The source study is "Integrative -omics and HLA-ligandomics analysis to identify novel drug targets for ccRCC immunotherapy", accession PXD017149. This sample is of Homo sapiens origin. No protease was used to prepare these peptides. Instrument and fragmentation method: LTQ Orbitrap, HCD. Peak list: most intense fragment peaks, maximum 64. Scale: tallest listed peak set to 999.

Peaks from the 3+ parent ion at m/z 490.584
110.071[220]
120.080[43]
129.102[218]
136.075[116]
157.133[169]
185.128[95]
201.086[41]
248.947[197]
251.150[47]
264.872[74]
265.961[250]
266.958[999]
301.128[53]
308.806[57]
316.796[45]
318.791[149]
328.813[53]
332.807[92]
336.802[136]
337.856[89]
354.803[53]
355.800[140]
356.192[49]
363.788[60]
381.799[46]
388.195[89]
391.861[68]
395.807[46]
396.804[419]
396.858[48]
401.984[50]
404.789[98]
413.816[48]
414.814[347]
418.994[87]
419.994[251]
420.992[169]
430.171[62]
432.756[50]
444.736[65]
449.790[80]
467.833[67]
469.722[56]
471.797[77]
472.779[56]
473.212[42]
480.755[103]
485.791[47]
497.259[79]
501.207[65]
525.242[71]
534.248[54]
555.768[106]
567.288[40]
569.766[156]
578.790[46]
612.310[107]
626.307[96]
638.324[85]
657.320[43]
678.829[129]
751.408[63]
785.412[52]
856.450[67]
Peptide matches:
- LAEYHAKATEHLS (99%)
PTMs: none
Theoretical neutral mass: 1468.7310 Da
Intensity explained: 16%
Source protein: Apolipoprotein A-I (APOA1, P02647)
Fragment matches:
110.071[220] [imm(H)]
120.080[43] [?]
129.102[218] [?]
136.075[116] [imm(Y)]
157.133[169] [a2]
185.128[95] [b2]
201.086[41] [?]
248.947[197] [?]
251.150[47] [?]
264.872[74] [?]
265.961[250] [?]
266.958[999] [?]
301.128[53] [?]
308.806[57] [?]
316.796[45] [?]
318.791[149] [?]
328.813[53] [?]
332.807[92] [?]
336.802[136] [?]
337.856[89] [?]
354.803[53] [?]
355.800[140] [?]
356.192[49] [y3]
363.788[60] [?]
381.799[46] [?]
388.195[89] [?]
391.861[68] [?]
395.807[46] [?]
396.804[419] [?]
396.858[48] [?]
401.984[50] [?]
404.789[98] [?]
413.816[48] [?]
414.814[347] [?]
418.994[87] [?]
419.994[251] [?]
420.992[169] [?]
430.171[62] [?]
432.756[50] [?]
444.736[65] [?]
449.790[80] [?]
467.833[67] [?]
469.722[56] [?]
471.797[77] [?]
472.779[56] [?]
473.212[42] [?]
480.755[103] [?]
485.791[47] [?]
497.259[79] [y9++]
501.207[65] [?]
525.242[71] [?]
534.248[54] [?]
555.768[106] [?]
567.288[40] [?]
569.766[156] [?]
578.790[46] [y10++]
612.310[107] [?]
626.307[96] [b11++]
638.324[85] [?]
657.320[43] [y6]
678.829[129] [y12++]
751.408[63] [?]
785.412[52] [y7]
856.450[67] [y8]